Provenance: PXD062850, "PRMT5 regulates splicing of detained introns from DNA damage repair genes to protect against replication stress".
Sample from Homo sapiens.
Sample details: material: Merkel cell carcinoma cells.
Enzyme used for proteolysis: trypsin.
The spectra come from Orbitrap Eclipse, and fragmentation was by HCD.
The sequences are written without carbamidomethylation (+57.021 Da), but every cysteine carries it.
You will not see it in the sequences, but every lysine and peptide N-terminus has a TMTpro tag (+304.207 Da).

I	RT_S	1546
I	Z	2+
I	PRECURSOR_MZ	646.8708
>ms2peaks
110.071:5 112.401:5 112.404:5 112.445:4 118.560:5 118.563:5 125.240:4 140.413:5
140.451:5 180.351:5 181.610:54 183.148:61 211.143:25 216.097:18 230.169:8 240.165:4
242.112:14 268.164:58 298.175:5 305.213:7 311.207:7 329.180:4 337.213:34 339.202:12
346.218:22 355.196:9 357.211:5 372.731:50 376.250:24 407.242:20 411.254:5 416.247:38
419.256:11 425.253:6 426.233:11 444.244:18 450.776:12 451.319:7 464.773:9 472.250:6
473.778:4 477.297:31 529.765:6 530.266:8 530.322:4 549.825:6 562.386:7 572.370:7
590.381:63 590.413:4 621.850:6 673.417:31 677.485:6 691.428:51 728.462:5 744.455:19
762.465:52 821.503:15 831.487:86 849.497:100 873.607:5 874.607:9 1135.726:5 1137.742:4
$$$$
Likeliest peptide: ATLTASPLGAS
Conf.: very high
Next best: none in contention
Chemical formula: C50[13C]7H98N12[15N]2O19
Precursor error: -2.9 ppm
Explained intensity: 62%
Backbone bonds with an ion: 6 of 10
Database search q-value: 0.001
Protein: Chromatin assembly factor 1 subunit A (CHAF1A, Q13111)
Position in protein: 946-956
Observed mass: 1291.727 Da
Order not shown by the fragments: P7-S11
Identified fragments:
444.244,y_5
376.250,b_1
477.297,b_2
590.381,b_3
691.428,b_4
762.465,b_5
849.497,b_6
216.097,y_3-H2O
329.180,y_4-H2O
426.233,y_5-H2O
572.370,b_3-H2O
673.417,b_4-H2O
744.455,b_5-H2O
831.487,b_6-H2O
562.386,a_3
821.503,a_6
183.148,int PL-CO
211.143,int PL
268.164,int PLG
298.175,int SPL
339.202,int PLGA
355.196,int SPLG
305.213,whole tag